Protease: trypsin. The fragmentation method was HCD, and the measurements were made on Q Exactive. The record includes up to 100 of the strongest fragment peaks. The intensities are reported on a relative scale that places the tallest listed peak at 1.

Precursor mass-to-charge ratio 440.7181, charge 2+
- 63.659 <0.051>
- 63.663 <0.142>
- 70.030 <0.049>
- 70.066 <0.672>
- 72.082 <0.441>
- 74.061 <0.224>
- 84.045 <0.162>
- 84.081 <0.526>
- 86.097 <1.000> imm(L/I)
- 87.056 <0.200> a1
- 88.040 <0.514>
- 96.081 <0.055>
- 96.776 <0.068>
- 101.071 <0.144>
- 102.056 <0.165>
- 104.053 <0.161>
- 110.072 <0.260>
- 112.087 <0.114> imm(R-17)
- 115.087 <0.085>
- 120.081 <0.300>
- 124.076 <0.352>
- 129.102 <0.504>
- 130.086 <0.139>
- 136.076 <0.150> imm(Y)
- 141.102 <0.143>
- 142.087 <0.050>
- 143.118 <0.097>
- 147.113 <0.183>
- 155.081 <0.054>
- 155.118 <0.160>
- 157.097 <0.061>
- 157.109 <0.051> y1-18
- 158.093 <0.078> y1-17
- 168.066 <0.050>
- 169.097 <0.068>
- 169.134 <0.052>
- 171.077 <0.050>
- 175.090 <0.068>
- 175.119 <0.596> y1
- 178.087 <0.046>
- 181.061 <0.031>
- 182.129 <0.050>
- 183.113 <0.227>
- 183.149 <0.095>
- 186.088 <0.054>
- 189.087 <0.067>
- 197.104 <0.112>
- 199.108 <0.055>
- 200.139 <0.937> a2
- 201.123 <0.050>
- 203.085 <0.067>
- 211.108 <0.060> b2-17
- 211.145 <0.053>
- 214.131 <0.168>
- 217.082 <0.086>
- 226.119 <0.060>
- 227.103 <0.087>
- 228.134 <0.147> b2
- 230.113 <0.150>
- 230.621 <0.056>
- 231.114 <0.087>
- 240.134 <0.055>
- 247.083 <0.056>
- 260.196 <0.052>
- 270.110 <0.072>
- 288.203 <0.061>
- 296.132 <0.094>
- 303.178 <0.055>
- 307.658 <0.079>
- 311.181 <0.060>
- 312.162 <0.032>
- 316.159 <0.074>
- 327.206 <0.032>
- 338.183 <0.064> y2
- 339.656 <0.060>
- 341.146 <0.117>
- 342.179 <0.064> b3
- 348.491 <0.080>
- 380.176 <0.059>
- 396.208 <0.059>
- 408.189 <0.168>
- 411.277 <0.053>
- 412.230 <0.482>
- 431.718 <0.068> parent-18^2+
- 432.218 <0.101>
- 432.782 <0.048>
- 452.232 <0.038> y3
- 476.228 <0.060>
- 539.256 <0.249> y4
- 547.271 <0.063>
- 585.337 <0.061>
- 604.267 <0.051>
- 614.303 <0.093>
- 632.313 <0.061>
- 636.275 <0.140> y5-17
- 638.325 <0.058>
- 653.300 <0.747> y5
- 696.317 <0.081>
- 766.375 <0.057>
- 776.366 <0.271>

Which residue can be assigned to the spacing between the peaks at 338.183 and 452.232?
The two peaks differ by 114.049; this matches asparagine (N), residue mass 114.043.

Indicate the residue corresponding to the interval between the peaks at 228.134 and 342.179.
For a gap of 114.045, the match is asparagine (N), with residue mass 114.043.

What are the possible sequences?
NLNSNYR
Estimated confidence: almost certain
Close rivals: -

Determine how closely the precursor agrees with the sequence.
The calculated m/z comes out at 440.7172, for an error of +2.0 ppm.

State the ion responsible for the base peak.
The ion imm(L/I) gives the peak at m/z 86.097; it corresponds to the immonium ion of leucine or isoleucine.

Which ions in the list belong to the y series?
y1, y2, y3, y4 and y5.